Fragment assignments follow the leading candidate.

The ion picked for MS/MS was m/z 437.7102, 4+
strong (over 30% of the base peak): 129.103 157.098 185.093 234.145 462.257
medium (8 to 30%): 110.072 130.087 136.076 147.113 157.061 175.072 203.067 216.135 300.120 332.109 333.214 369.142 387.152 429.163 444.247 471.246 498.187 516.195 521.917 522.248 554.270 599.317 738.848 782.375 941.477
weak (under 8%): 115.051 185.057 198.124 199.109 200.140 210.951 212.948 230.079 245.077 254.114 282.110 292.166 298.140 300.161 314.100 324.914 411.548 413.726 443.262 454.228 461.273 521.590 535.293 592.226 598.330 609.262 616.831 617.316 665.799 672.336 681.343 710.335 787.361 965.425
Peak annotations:
147.113  y(1)
234.145  y(2)
333.214  y(3)
462.257  y(4)
599.317  y(5)
300.161  y(5)++
413.726  y(7)++
941.477  y(8)
411.548  y(10)+++
681.343  y(11)++
738.848  y(12)++
782.375  y(13)++
521.917  y(13)+++
554.270  y(14)+++
185.093  b(2)
387.152  b(4)
516.195  b(5)
129.103  y(1)-H2O
130.087  y(1)-NH3
216.135  y(2)-H2O
444.247  y(4)-H2O
672.336  y(11)-H2O++
254.114  b(3)-H2O
369.142  b(4)-H2O
498.187  b(5)-H2O
157.098  a(2)
175.072  internal SD-CO
185.057  internal SD-H2O
203.067  internal SD
230.079  internal DN
245.077  internal DE
282.110  internal PSD-H2O
292.166  internal YK
300.120  internal PSD
314.100  internal SDE-H2O
332.109  internal SDE
429.163  internal PSDE
592.226  internal PSDEY
110.072  Imm-H
136.076  Imm-Y
522.248  y(13)+++ iso1
Potential peptides:
1) SPSDEYKDNLHQ[Deamidated]VSK - 75%
2) SPSDEYKDN[Deamidated]LHQVSK - 25%
Localization is not certain.
Protein: mRNA turnover protein 4 homolog (MRTO4, Q9UKD2)
Location: 80-94
Organism: Homo sapiens

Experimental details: The sample derives from Homo sapiens. Protease for the digest: trypsin. Fragmentation: HCD.